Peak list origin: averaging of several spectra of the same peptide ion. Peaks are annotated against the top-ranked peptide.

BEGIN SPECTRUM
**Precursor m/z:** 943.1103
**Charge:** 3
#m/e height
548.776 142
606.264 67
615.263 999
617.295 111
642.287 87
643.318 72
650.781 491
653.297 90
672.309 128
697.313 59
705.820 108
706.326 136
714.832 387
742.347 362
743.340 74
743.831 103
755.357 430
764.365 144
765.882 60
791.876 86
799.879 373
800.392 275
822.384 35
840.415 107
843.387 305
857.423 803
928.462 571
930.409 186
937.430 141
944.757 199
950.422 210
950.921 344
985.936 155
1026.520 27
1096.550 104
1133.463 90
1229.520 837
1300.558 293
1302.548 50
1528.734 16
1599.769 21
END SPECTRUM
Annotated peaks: [(617.295, "y6"), (843.387, "y8 +PE"), (930.409, "y9 +S"), (1229.520, "y12 +PSD"), (615.263, "y12++"), (1300.558, "y13 +A"), (650.781, "y13++"), (743.831, "y15++ +SV"), (950.422, "y19++"), (985.936, "y20++ +A"), (857.423, "b8"), (928.462, "b9 +A"), (1096.550, "b11 +PA"), (606.264, "y12-H2O++"), (937.430, "precursor-NH3+++"), (950.921, "y19++ M+1")]
Proposed peptide: QALTDQTVAPAMNSVAPSDSPEGPNSSR (very likely)
Molecular formula: C115H187N35O46S | Bond coverage: 9 of 27 | Order taken from the database: Q1-V8, P10-A11, M12-N13, S14-V15, P17-D19, P21-E22, G23-R28

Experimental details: Origin (species): Zea mays. Precursor fragmentation: CID.